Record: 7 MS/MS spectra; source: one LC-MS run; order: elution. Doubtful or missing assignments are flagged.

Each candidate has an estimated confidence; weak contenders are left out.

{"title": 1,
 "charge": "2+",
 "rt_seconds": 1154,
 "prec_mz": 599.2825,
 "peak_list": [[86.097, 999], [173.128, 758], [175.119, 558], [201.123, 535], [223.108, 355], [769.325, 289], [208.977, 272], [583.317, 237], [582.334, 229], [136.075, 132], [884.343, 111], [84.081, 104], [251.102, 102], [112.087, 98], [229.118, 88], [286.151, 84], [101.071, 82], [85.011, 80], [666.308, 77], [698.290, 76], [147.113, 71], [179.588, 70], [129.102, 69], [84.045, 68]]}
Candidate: SLLDAC(triox)ESRR, probability 0.85
Error: +4.1 ppm | Matched intensity: 65% | Neutral mass: 1196.550 Da
Fragment annotation:
86.10 → imm(L/I)
173.13 → a2
175.12 → y1
201.12 → b2
769.33 → y6
884.34 → y7
112.09 → imm(R-NH3)
229.12 → int LD
698.29 → y5
84.05 → imm(E-H2O)

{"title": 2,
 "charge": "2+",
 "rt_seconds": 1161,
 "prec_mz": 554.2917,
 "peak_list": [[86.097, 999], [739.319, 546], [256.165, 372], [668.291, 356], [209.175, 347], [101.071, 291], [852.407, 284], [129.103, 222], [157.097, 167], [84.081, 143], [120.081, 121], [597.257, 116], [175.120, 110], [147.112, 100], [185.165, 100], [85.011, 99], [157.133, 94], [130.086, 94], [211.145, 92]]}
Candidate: VGVLAASM(diox)EAK, probability 0.85
Error: +4.2 ppm | Matched intensity: 73% | Neutral mass: 1106.569 Da
Fragment annotation:
86.10 → imm(L/I)
739.32 → y7
256.17 → b3
668.29 → y6
852.41 → y8
129.10 → a2
157.10 → b2
84.08 → imm(K-NH3)
597.26 → y5
147.11 → y1
130.09 → y1-NH3

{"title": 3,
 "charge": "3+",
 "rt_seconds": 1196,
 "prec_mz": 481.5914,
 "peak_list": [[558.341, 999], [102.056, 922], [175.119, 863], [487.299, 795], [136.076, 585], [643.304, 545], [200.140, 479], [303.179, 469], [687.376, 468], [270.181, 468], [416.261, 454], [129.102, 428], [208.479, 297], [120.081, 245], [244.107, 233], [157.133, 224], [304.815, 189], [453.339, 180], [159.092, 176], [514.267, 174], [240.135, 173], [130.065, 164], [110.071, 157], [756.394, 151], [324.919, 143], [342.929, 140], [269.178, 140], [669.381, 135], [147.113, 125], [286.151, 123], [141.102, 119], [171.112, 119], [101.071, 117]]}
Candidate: (cam)-AKQEELEAALQR, probability 0.45; or AKQE(cam)ELEAALQR, probability 0.15; or AK(cam)QEELEAALQR, probability 0.05
The site of the modification is ambiguous.
Neutral mass: 1441.752 Da
Fragment annotation, assuming the first:
558.34 → y5
102.06 → imm(E)
175.12 → y1
487.30 → y4
643.30 → b5
303.18 → y2
687.38 → y6
416.26 → y3
514.27 → b4
240.14 → b2-NH3
756.39 → b6
669.38 → y6-H2O
286.15 → y2-NH3
101.07 → a1

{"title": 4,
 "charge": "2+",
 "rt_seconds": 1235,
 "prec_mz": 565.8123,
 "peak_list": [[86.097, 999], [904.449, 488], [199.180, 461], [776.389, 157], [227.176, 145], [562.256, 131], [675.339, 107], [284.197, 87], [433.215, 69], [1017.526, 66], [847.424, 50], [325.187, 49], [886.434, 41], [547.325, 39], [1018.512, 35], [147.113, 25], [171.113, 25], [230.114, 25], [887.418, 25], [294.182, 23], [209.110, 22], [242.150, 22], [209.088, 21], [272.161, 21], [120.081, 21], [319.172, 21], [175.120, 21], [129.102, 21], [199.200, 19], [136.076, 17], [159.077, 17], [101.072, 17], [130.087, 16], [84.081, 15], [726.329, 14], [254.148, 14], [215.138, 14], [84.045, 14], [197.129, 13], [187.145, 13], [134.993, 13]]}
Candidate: not identified
Neutral mass: 1129.610 Da

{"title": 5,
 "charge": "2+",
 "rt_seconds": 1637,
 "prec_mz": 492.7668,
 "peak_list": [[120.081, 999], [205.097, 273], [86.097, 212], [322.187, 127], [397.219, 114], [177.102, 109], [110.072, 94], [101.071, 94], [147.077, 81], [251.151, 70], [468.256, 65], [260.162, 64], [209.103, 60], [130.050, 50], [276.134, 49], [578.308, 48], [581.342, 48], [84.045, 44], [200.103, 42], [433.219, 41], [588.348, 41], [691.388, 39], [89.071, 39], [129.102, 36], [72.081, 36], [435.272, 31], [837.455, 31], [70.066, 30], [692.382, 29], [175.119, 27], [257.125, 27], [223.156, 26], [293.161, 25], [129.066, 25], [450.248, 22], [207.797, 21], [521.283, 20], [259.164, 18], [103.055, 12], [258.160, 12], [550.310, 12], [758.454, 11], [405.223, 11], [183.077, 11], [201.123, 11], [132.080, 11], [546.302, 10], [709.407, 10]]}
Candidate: FGAQLAHIQ, probability 0.99
Error: +0.2 ppm | Matched intensity: 83% | Neutral mass: 983.519 Da | Peptide ends: one end was not made by the enzyme
Fragment annotation:
120.08 → imm(F)
205.10 → b2
86.10 → imm(L/I)
322.19 → int LAH
397.22 → y3
177.10 → a2
110.07 → imm(H)
101.07 → imm(Q)
147.08 → y1
251.15 → int HI
468.26 → y4
260.16 → y2
209.10 → int AH
130.05 → y1-NH3
276.13 → b3
581.34 → y5
84.05 → imm(Q-NH3)
200.10 → int AQ
435.27 → int LAHI
837.46 → y8
257.13 → int GAQ
223.16 → int HI-CO
129.07 → y1-H2O
450.25 → y4-H2O
709.41 → y6

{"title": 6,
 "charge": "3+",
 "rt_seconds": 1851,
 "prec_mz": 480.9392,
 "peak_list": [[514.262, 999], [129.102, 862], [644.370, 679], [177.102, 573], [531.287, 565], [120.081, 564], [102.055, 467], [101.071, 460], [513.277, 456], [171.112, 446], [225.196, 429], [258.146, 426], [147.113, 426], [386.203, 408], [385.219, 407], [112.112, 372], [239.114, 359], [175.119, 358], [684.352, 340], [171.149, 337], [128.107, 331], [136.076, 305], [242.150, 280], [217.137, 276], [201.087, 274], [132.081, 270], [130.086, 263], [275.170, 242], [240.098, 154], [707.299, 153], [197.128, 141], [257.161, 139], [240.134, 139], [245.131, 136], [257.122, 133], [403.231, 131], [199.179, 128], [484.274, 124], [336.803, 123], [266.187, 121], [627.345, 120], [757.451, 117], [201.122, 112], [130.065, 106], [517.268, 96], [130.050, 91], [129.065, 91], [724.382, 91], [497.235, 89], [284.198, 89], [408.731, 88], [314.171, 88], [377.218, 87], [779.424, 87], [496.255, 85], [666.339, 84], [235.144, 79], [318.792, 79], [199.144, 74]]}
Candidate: (ac)-LKAEAELLQQQK, probability 0.85
Error: -1.8 ppm | Matched intensity: 54% | Neutral mass: 1439.796 Da
Fragment annotation:
514.26 → y4-NH3
129.10 → y1-H2O
644.37 → y5
531.29 → y4
102.06 → imm(E)
101.07 → imm(Q)
513.28 → y4-H2O
258.15 → y2-NH3
147.11 → y1
386.20 → y3-NH3
385.22 → y3-H2O
684.35 → b6
128.11 → a1
130.09 → y1-NH3
275.17 → y2
257.16 → y2-H2O
403.23 → y3
484.27 → b4
266.19 → b2-H2O
627.35 → y5-NH3
757.45 → y6
284.20 → b2
314.17 → y5-NH3++
779.42 → b7-H2O
666.34 → b6-H2O

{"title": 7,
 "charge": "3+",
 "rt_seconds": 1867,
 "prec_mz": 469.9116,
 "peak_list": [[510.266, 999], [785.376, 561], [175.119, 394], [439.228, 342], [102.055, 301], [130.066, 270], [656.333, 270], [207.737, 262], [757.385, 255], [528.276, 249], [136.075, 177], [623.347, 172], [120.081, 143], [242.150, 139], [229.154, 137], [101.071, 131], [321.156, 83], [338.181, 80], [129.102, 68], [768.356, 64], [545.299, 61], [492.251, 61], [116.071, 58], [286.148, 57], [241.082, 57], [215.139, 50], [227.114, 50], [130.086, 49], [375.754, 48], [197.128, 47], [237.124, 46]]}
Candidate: (fo)-TRLEQEIATYR, probability 0.90
Error: -1.7 ppm | Matched intensity: 74% | Neutral mass: 1406.713 Da
Fragment annotation:
510.27 → y4
785.38 → b6
175.12 → y1
439.23 → y3
102.06 → a1
656.33 → b5
757.39 → a6
528.28 → b4
136.08 → imm(Y)
623.35 → y5
101.07 → imm(Q)
321.16 → y2-NH3
338.18 → y2
768.36 → b6-NH3
492.25 → y4-H2O
286.15 → b2

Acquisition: Source organism: Homo sapiens. The study seeks the protein interaction partners of the dynein axonemal assembly factor SPAG1 in human airway epithelia, to understand its role in assembling ciliary dynein arms and in primary ciliary dyskinesia. SPAG1 was immunoprecipitated and the co-purified proteins were identified by LC-MS/MS in three separate acquisition batches. Protease for the digest: trypsin. Precursors were fragmented using HCD; instrument: Q Exactive HF.